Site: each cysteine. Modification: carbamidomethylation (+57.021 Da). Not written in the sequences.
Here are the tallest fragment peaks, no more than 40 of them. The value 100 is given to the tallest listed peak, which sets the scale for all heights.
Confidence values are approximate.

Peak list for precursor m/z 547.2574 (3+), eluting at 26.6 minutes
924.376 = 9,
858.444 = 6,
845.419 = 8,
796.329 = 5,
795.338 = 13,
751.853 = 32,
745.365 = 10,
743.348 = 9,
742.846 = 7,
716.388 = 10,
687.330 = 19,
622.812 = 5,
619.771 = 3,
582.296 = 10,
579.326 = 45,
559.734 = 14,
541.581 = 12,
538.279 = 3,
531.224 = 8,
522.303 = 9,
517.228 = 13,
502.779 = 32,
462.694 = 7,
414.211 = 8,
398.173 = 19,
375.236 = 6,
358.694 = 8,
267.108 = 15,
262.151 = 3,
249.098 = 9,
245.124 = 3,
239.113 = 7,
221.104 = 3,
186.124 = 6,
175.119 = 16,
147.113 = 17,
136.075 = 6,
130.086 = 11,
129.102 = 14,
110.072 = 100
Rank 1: HEERQDEHGFISR, probability 99%
PTMs: none | Theoretical neutral mass: 1638.7499 Da | Error: +0.3 ppm | Explained intensity: 74% | Backbone bonds with an ion: 10 of 12 | Protein match: Alpha-crystallin B chain (CRYAB, P02511) | Location: 104-116 | Organism: Homo sapiens | Neutral mass: 1638.750 Da | Residues whose order the peaks leave open: R4-D6
Peak labels: {"imm(H)": 110.072, "y1+": 175.119, "a2+": 239.113, "y2-NH3+": 245.124, "b2-H2O+": 249.098, "y2+": 262.151, "b2+": 267.108, "y6++": 358.694, "y3+": 375.236, "b6++": 398.173, "y7-H2O++": 414.211, "b7++": 462.694, "y4+": 522.303, "b8++": 531.224, "precursor-NH3+++": 541.581, "b9++": 559.734, "y5+": 579.326, "y10++": 622.812, "y11++": 687.330, "y6+": 716.388, "y12-H2O++": 742.846, "y12-H2O++ isotope": 743.348, "y12++": 751.853, "b6+": 795.338, "y7+": 845.419, "b7+": 924.376}

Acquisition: The sample was prepared from Homo sapiens. Recorded for this sample: run type: fraction series; material: kidney cortex biopsy, pooled; fraction: gel slice 20. The peptides result from digestion with trypsin. The instrument was Q Exactive HF.